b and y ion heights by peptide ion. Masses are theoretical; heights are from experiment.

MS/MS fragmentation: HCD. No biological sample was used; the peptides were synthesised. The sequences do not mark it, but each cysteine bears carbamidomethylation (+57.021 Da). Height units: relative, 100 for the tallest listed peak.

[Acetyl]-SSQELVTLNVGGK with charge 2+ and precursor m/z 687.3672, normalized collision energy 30
1) m/z 147.11 | relInt 100 | assignment y1
2) m/z 204.13 | relInt 10 | assignment y2
3) m/z 261.16 | relInt 27 | assignment y3
4) m/z 345.14 | relInt 33 | assignment b3
5) m/z 360.22 | relInt 13 | assignment y4
6) m/z 474.18 | relInt 80 | assignment b4
7) m/z 474.27 | relInt 21 | assignment y5
8) m/z 587.27 | relInt 36 | assignment b5
9) m/z 587.35 | relInt 16 | assignment y6
10) m/z 688.40 | relInt 90 | assignment y7
11) m/z 787.47 | relInt 57 | assignment y8
12) m/z 900.55 | relInt 37 | assignment y9
13) m/z 1029.59 | relInt 33 | assignment y10
14) m/z 1244.68 | relInt 19 | assignment y12

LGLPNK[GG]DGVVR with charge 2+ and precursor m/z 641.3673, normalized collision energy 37
1) m/z 171.11 | relInt 13 | assignment b2
2) m/z 175.12 | relInt 30 | assignment y1
3) m/z 274.19 | relInt 5 | assignment y2
4) m/z 284.20 | relInt 2 | assignment b3
5) m/z 373.26 | relInt 2 | assignment y3
6) m/z 394.22 | relInt 3 | assignment y6++
7) m/z 430.28 | relInt 47 | assignment y4
8) m/z 451.25 | relInt 6 | assignment y7++
9) m/z 499.77 | relInt 85 | assignment y8++
10) m/z 545.30 | relInt 30 | assignment y5
11) m/z 556.31 | relInt 4 | assignment y9++
12) m/z 787.44 | relInt 30 | assignment y6
13) m/z 901.48 | relInt 50 | assignment y7
14) m/z 998.54 | relInt 100 | assignment y8
15) m/z 1111.62 | relInt 3 | assignment y9
16) m/z 1168.64 | relInt 6 | assignment y10

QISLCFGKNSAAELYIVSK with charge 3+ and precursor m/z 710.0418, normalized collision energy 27
1) m/z 147.11 | relInt 11 | assignment y1
2) m/z 234.14 | relInt 24 | assignment y2
3) m/z 242.15 | relInt 22 | assignment b2
4) m/z 329.18 | relInt 4 | assignment b3
5) m/z 333.21 | relInt 22 | assignment y3
6) m/z 426.25 | relInt 4 | assignment y7++
7) m/z 442.27 | relInt 4 | assignment b4
8) m/z 446.30 | relInt 15 | assignment y4
9) m/z 461.77 | relInt 6 | assignment y8++
10) m/z 568.28 | relInt 4 | assignment b10++
11) m/z 609.36 | relInt 28 | assignment y5
12) m/z 639.32 | relInt 4 | assignment b12++
13) m/z 661.87 | relInt 4 | assignment y12++
14) m/z 690.38 | relInt 15 | assignment y13++
15) m/z 722.44 | relInt 31 | assignment y6
16) m/z 749.37 | relInt 4 | assignment b6
17) m/z 760.38 | relInt 6 | assignment b14++
18) m/z 763.91 | relInt 22 | assignment y14++
19) m/z 843.93 | relInt 37 | assignment y15++
20) m/z 851.49 | relInt 35 | assignment y7
21) m/z 898.46 | relInt 4 | assignment b16++
22) m/z 900.47 | relInt 13 | assignment y16++
23) m/z 922.52 | relInt 56 | assignment y8
24) m/z 934.48 | relInt 4 | assignment b8
25) m/z 943.99 | relInt 100 | assignment y17++
26) m/z 993.56 | relInt 15 | assignment y9
27) m/z 1000.53 | relInt 7 | assignment y18++
28) m/z 1080.59 | relInt 17 | assignment y10
29) m/z 1194.64 | relInt 15 | assignment y11
30) m/z 1379.75 | relInt 4 | assignment y13

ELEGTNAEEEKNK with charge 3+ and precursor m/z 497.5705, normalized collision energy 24
1) m/z 243.13 | relInt 4 | assignment b2
2) m/z 261.16 | relInt 2 | assignment y2
3) m/z 388.69 | relInt 3 | assignment y6++
4) m/z 389.25 | relInt 1 | assignment y3
5) m/z 424.21 | relInt 7 | assignment y7++
6) m/z 481.23 | relInt 15 | assignment y8++
7) m/z 518.29 | relInt 1 | assignment y4
8) m/z 531.76 | relInt 11 | assignment y9++
9) m/z 560.27 | relInt 100 | assignment y10++
10) m/z 615.78 | relInt 47 | assignment b11++
11) m/z 624.79 | relInt 64 | assignment y11++
12) m/z 647.34 | relInt 3 | assignment y5
13) m/z 681.33 | relInt 3 | assignment y12++
14) m/z 776.38 | relInt 3 | assignment y6
15) m/z 847.42 | relInt 2 | assignment y7

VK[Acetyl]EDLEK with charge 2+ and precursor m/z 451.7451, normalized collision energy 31
1) m/z 147.11 | relInt 26 | assignment y1
2) m/z 270.18 | relInt 36 | assignment b2
3) m/z 276.16 | relInt 16 | assignment y2
4) m/z 389.24 | relInt 24 | assignment y3
5) m/z 399.22 | relInt 6 | assignment b3
6) m/z 402.21 | relInt 22 | assignment y6++
7) m/z 504.27 | relInt 22 | assignment y4
8) m/z 514.25 | relInt 12 | assignment b4
9) m/z 627.33 | relInt 3 | assignment b5
10) m/z 633.31 | relInt 90 | assignment y5
11) m/z 803.41 | relInt 100 | assignment y6

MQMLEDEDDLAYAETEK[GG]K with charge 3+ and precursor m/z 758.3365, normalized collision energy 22
1) m/z 147.11 | relInt 4 | assignment y1
2) m/z 260.11 | relInt 59 | assignment b2
3) m/z 310.17 | relInt 1 | assignment y4++
4) m/z 389.25 | relInt 10 | assignment y2
5) m/z 391.15 | relInt 18 | assignment b3
6) m/z 410.21 | relInt 3 | assignment y6++
7) m/z 491.75 | relInt 21 | assignment y7++
8) m/z 504.23 | relInt 10 | assignment b4
9) m/z 518.29 | relInt 8 | assignment y3
10) m/z 527.26 | relInt 8 | assignment y8++
11) m/z 583.81 | relInt 4 | assignment y9++
12) m/z 619.34 | relInt 22 | assignment y4
13) m/z 633.27 | relInt 10 | assignment b5
14) m/z 698.83 | relInt 2 | assignment y11++
15) m/z 748.38 | relInt 34 | assignment y5
16) m/z 819.42 | relInt 56 | assignment y6
17) m/z 820.87 | relInt 13 | assignment y13++
18) m/z 877.34 | relInt 3 | assignment b7
19) m/z 885.39 | relInt 30 | assignment y14++
20) m/z 941.93 | relInt 43 | assignment y15++
21) m/z 982.48 | relInt 54 | assignment y7
22) m/z 1007.45 | relInt 100 | assignment y16++
23) m/z 1053.52 | relInt 25 | assignment y8
24) m/z 1071.48 | relInt 11 | assignment y17++
25) m/z 1107.40 | relInt 38 | assignment b9
26) m/z 1166.61 | relInt 3 | assignment y9
27) m/z 1220.48 | relInt 8 | assignment b10
28) m/z 1281.63 | relInt 3 | assignment y10
29) m/z 1291.52 | relInt 22 | assignment b11
30) m/z 1396.66 | relInt 3 | assignment y11
31) m/z 1454.58 | relInt 1 | assignment b12

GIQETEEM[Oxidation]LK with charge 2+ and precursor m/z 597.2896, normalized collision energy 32
1) m/z 147.11 | relInt 24 | assignment y1
2) m/z 171.11 | relInt 73 | assignment b2
3) m/z 260.20 | relInt 20 | assignment y2
4) m/z 299.17 | relInt 45 | assignment b3
5) m/z 383.69 | relInt 24 | assignment y6++
6) m/z 407.23 | relInt 37 | assignment y3
7) m/z 428.21 | relInt 10 | assignment b4
8) m/z 512.24 | relInt 12 | assignment y8++
9) m/z 529.26 | relInt 2 | assignment b5
10) m/z 536.27 | relInt 61 | assignment y4
11) m/z 665.32 | relInt 49 | assignment y5
12) m/z 766.37 | relInt 100 | assignment y6
13) m/z 895.41 | relInt 80 | assignment y7
14) m/z 1023.47 | relInt 33 | assignment y8

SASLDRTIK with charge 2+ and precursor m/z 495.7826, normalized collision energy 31
1) m/z 147.11 | relInt 78 | assignment y1
2) m/z 159.08 | relInt 58 | assignment b2
3) m/z 246.11 | relInt 21 | assignment b3
4) m/z 260.20 | relInt 10 | assignment y2
5) m/z 361.24 | relInt 4 | assignment y3
6) m/z 373.23 | relInt 4 | assignment y6++
7) m/z 416.75 | relInt 68 | assignment y7++
8) m/z 452.27 | relInt 33 | assignment y8++
9) m/z 517.35 | relInt 27 | assignment y4
10) m/z 630.32 | relInt 5 | assignment b6
11) m/z 632.37 | relInt 41 | assignment y5
12) m/z 731.37 | relInt 16 | assignment b7
13) m/z 745.46 | relInt 28 | assignment y6
14) m/z 832.49 | relInt 100 | assignment y7
15) m/z 844.45 | relInt 44 | assignment b8

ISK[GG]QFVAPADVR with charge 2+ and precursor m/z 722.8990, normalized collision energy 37
1) m/z 175.12 | relInt 30 | assignment y1
2) m/z 201.12 | relInt 4 | assignment b2
3) m/z 274.19 | relInt 100 | assignment y2
4) m/z 443.26 | relInt 8 | assignment b3
5) m/z 557.30 | relInt 38 | assignment y5
6) m/z 628.34 | relInt 41 | assignment y6
7) m/z 727.41 | relInt 44 | assignment y7
8) m/z 874.48 | relInt 93 | assignment y8
9) m/z 1002.54 | relInt 37 | assignment y9

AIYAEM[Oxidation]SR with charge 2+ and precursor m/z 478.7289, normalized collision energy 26
1) m/z 185.13 | relInt 23 | assignment b2
2) m/z 262.15 | relInt 2 | assignment y2
3) m/z 348.19 | relInt 7 | assignment b3
4) m/z 386.67 | relInt 33 | assignment y6++
5) m/z 409.19 | relInt 5 | assignment y3
6) m/z 443.21 | relInt 2 | assignment y7++
7) m/z 538.23 | relInt 27 | assignment y4
8) m/z 609.27 | relInt 44 | assignment y5
9) m/z 772.33 | relInt 100 | assignment y6

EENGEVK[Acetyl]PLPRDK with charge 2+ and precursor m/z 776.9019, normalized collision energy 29
1) m/z 147.11 | relInt 2 | assignment y1
2) m/z 259.09 | relInt 8 | assignment b2
3) m/z 430.16 | relInt 2 | assignment b4
4) m/z 515.29 | relInt 27 | assignment y4
5) m/z 559.20 | relInt 8 | assignment b5
6) m/z 590.84 | relInt 4 | assignment y10++
7) m/z 628.38 | relInt 3 | assignment y5
8) m/z 647.86 | relInt 18 | assignment y11++
9) m/z 658.27 | relInt 4 | assignment b6
10) m/z 712.38 | relInt 3 | assignment y12++
11) m/z 725.43 | relInt 100 | assignment y6
12) m/z 828.37 | relInt 4 | assignment b7
13) m/z 895.54 | relInt 42 | assignment y7
14) m/z 994.60 | relInt 30 | assignment y8
15) m/z 1123.65 | relInt 3 | assignment y9
16) m/z 1180.67 | relInt 11 | assignment y10
17) m/z 1294.71 | relInt 6 | assignment y11

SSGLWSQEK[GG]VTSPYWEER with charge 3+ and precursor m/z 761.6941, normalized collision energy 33
1) m/z 175.07 | relInt 9 | assignment b2
2) m/z 175.12 | relInt 15 | assignment y1
3) m/z 232.09 | relInt 26 | assignment b3
4) m/z 304.16 | relInt 17 | assignment y2
5) m/z 345.18 | relInt 12 | assignment b4
6) m/z 433.20 | relInt 11 | assignment y3
7) m/z 440.20 | relInt 17 | assignment y6++
8) m/z 483.72 | relInt 5 | assignment y7++
9) m/z 531.26 | relInt 13 | assignment b5
10) m/z 534.24 | relInt 2 | assignment y8++
11) m/z 618.29 | relInt 3 | assignment b6
12) m/z 619.28 | relInt 27 | assignment y4
13) m/z 782.35 | relInt 25 | assignment y5
14) m/z 875.39 | relInt 5 | assignment b8
15) m/z 879.40 | relInt 100 | assignment y6
16) m/z 966.43 | relInt 59 | assignment y7
17) m/z 969.95 | relInt 4 | assignment y14++
18) m/z 1067.48 | relInt 86 | assignment y8
19) m/z 1117.53 | relInt 5 | assignment b9
20) m/z 1166.55 | relInt 38 | assignment y9
21) m/z 1408.69 | relInt 9 | assignment y10
22) m/z 1537.73 | relInt 3 | assignment y11

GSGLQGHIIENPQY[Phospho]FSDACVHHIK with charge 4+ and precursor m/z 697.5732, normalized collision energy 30
1) m/z 145.06 | relInt 13 | assignment b2
2) m/z 147.11 | relInt 13 | assignment y1
3) m/z 202.08 | relInt 3 | assignment b3
4) m/z 260.20 | relInt 12 | assignment y2
5) m/z 267.66 | relInt 2 | assignment y4++
6) m/z 315.17 | relInt 7 | assignment b4
7) m/z 397.21 | relInt 3 | assignment y6++
8) m/z 397.26 | relInt 20 | assignment y3
9) m/z 432.73 | relInt 21 | assignment y7++
10) m/z 443.22 | relInt 2 | assignment b5
11) m/z 490.24 | relInt 6 | assignment y8++
12) m/z 533.76 | relInt 10 | assignment y9++
13) m/z 534.31 | relInt 20 | assignment y4
14) m/z 553.78 | relInt 2 | assignment b11++
15) m/z 561.24 | relInt 100 | assignment y13+++
16) m/z 602.31 | relInt 4 | assignment b12++
17) m/z 607.29 | relInt 19 | assignment y10++
18) m/z 633.38 | relInt 12 | assignment y5
19) m/z 637.31 | relInt 18 | assignment b7
20) m/z 666.34 | relInt 5 | assignment b13++
21) m/z 728.81 | relInt 27 | assignment y11++
22) m/z 750.39 | relInt 24 | assignment b8
23) m/z 782.36 | relInt 5 | assignment y19+++
24) m/z 787.85 | relInt 3 | assignment b14++
25) m/z 792.84 | relInt 8 | assignment y12++
26) m/z 793.41 | relInt 16 | assignment y6
27) m/z 841.36 | relInt 65 | assignment y13++
28) m/z 843.37 | relInt 4 | assignment b22+++
29) m/z 863.47 | relInt 16 | assignment b9
30) m/z 864.45 | relInt 21 | assignment y7
31) m/z 898.38 | relInt 7 | assignment y14++
32) m/z 962.91 | relInt 4 | assignment y15++
33) m/z 979.48 | relInt 10 | assignment y8
34) m/z 992.52 | relInt 19 | assignment b10
35) m/z 1019.45 | relInt 5 | assignment y16++
36) m/z 1066.51 | relInt 14 | assignment y9
37) m/z 1075.99 | relInt 3 | assignment y17++
38) m/z 1106.56 | relInt 32 | assignment b11
39) m/z 1213.58 | relInt 10 | assignment y10
40) m/z 1456.61 | relInt 4 | assignment y11